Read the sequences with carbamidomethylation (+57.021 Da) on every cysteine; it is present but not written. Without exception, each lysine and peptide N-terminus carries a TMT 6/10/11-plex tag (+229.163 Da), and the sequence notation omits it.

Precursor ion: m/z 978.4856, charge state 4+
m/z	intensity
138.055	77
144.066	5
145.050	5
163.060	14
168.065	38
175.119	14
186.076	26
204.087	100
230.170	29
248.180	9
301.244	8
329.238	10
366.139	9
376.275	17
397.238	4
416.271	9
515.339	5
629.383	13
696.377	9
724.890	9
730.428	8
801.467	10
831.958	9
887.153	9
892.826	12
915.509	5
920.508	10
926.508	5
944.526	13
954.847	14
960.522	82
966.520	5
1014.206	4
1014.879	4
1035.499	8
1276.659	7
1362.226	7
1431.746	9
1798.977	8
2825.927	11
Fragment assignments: nothing assigned
Proposed peptide: none found
Precursor neutral mass: 3909.913 Da

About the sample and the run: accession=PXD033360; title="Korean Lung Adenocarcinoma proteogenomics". Species of origin: Homo sapiens. Conditions of this sample: material: lung tissue; clinical group: never-smoker lung adenocarcinoma without EGFR or ALK alteration; extract: tryptic peptides, high-pH reversed-phase fraction, global proteome; fraction: 6. The protease used was trypsin. The fragmentation method was HCD, and the measurements were made on Q Exactive.